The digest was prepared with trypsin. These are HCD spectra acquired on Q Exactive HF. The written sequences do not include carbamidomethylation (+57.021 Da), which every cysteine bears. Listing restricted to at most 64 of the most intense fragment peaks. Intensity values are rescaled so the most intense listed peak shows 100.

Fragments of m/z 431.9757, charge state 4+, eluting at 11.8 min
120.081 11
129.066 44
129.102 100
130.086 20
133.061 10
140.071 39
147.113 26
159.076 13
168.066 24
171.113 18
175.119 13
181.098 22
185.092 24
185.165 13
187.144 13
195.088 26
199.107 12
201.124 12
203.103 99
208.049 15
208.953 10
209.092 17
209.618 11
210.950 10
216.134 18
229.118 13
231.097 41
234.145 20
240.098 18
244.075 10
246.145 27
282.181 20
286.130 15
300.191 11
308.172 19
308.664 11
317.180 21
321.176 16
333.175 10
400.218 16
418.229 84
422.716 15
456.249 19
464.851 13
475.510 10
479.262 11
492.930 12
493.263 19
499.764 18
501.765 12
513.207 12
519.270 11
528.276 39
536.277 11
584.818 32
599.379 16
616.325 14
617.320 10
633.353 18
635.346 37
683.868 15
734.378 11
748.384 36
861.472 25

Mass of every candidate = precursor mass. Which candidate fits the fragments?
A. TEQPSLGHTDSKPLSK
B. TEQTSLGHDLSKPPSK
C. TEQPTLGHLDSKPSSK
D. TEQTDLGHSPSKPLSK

C. Count of matched b and y ions: 6 for A, 6 for B, 16 for C and 6 for D.

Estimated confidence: confident
Interpreted peaks: y1 147.113 | y2 234.145 | y3 321.176 | y4 418.229 | y4^2 209.618 | y6 633.353 | y6^2 317.180 | y7 748.384 | y8 861.472 | y9^2 499.764 | y10^2 528.276 | y11^2 584.818 | y12^2 635.346 | y13^2 683.868 | y13^3 456.249 | b2 231.097 | y1-18 129.102 | y1-17 130.086 | y2-18 216.134 | y4-18 400.218 | y6-17 616.325 | y6-17^2 308.664 | y10-18^2 519.270 | a2 203.103 | internal-LG 171.113 | internal-PT-18 181.098 | internal-PS 185.092 | internal-GH 195.088 | internal-PT 199.107 | internal-LD-28 201.124 | internal-LD 229.118 | internal-LGH 308.172